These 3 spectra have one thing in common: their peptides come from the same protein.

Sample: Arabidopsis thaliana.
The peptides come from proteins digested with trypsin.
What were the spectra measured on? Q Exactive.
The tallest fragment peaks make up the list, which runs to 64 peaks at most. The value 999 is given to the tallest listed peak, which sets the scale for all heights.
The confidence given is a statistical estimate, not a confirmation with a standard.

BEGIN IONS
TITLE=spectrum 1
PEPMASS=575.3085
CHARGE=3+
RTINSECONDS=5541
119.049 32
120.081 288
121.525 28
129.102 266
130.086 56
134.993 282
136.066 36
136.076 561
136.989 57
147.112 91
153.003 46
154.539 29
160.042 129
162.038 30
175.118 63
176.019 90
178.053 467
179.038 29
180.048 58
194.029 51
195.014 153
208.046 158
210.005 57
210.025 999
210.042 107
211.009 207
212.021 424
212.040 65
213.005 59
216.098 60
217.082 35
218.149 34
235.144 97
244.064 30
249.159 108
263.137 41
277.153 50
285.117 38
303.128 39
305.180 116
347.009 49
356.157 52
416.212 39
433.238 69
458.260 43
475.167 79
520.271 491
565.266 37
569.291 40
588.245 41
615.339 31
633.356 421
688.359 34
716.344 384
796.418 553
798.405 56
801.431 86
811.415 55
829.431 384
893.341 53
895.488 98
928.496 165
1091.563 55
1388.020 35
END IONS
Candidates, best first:
- KLTDEEIVYISQSAK | 99%
Fragment matches: imm(Y) = 136.076; y7 = 796.418; y5 = 520.271; y6 = 633.356; b7 = 829.431; b6 = 716.344; y1-H2O = 129.102; b8 = 928.496; y3 = 305.180; internal YI-CO = 249.159; y8 = 895.488; internal VY-CO = 235.144; y1 = 147.112; a7 = 801.431; internal TDEE = 475.167; y4 = 433.238; internal SQ = 216.098; y1-NH3 = 130.086; y14^2 = 798.405; b7-H2O = 811.415; b9 = 1091.563; internal YI = 277.153; b4 = 458.260; internal VY = 263.137; b5-H2O = 569.291; y4-NH3 = 416.212; internal SQS = 303.128; internal SQS-H2O = 285.117; internal TD = 217.082; y2 = 218.149; y6-H2O = 615.339

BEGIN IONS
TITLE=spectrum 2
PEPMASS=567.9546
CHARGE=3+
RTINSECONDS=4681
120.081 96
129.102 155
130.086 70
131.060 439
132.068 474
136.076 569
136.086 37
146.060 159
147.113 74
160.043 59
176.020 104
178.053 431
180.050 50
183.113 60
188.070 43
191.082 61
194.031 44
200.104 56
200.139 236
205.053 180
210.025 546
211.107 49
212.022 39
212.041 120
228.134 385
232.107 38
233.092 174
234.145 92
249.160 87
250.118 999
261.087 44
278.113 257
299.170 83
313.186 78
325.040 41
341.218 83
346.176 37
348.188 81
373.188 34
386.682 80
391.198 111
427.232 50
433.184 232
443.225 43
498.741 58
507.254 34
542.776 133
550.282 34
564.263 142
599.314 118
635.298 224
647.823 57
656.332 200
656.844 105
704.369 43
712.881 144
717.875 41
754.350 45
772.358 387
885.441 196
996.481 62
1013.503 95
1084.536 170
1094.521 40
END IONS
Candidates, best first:
- NYINLAQIHASENSK | 99%
Fragment matches: a2 = 250.118; imm(Y) = 136.076; y7 = 772.358; internal IN = 228.134; b2 = 278.113; internal IN-CO = 200.139; y6 = 635.298; y12^2 = 656.332; y8 = 885.441; y10 = 1084.536; y1-H2O = 129.102; y13^2 = 712.881; y5 = 564.263; y10^2 = 542.776; y11^2 = 599.314; b3 = 391.198; y9 = 1013.503; y2 = 234.145; internal NLA = 299.170; internal INL = 341.218; y3 = 348.188; y7^2 = 386.682; internal LAQ = 313.186; y1 = 147.113; y1-NH3 = 130.086; y9-NH3 = 996.481; y9-NH3^2 = 498.741; y12-NH3^2 = 647.823; internal AQ = 200.104; internal NLAQ = 427.232; y7-H2O = 754.350; b2-NH3 = 261.087; y13-NH3^2 = 704.369; y8^2 = 443.225; y9^2 = 507.254; b3-H2O = 373.188

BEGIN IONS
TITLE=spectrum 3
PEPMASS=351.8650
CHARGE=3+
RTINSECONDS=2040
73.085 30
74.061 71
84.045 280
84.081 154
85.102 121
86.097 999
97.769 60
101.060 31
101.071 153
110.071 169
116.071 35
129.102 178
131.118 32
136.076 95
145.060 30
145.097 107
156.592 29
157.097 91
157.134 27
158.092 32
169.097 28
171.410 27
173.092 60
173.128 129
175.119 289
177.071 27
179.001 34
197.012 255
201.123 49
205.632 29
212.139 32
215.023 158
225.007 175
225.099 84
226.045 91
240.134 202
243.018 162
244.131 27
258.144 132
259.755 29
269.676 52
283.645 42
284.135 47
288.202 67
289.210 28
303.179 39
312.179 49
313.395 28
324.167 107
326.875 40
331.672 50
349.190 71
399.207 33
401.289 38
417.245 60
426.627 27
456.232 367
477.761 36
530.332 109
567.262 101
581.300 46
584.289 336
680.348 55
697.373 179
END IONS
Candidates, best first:
- VGSLLQGSHR | 99%
Fragment matches: imm(L/I) = 86.097; y4 = 456.232; y5 = 584.289; y1 = 175.119; imm(Q-NH3) = 84.045; internal GSL-H2O = 240.134; y6 = 697.373; a2 = 129.102; imm(H) = 110.071; imm(Q) = 101.071; internal GSL = 258.144; internal SL-CO = 173.128; y5-NH3 = 567.262; b2 = 157.097; internal SH = 225.099; y6^2 = 349.190; y6-NH3 = 680.348; internal SL = 201.123; y2 = 312.179; y5-NH3^2 = 284.135; y5-H2O^2 = 283.645; y9^2 = 477.761; y3 = 399.207; y1-NH3 = 158.092; internal GS = 145.060; y2^2 = 156.592; b3 = 244.131

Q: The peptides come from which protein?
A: Gamma carbonic anhydrase 2, mitochondrial (GAMMACA2, Q9C6B3).

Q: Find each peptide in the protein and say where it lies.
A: VGSLLQGSHR (25-34), KLTDEEIVYISQSAK (191-205), NYINLAQIHASENSK (206-220).

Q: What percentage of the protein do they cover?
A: 40 of the 278 residues, or 14%.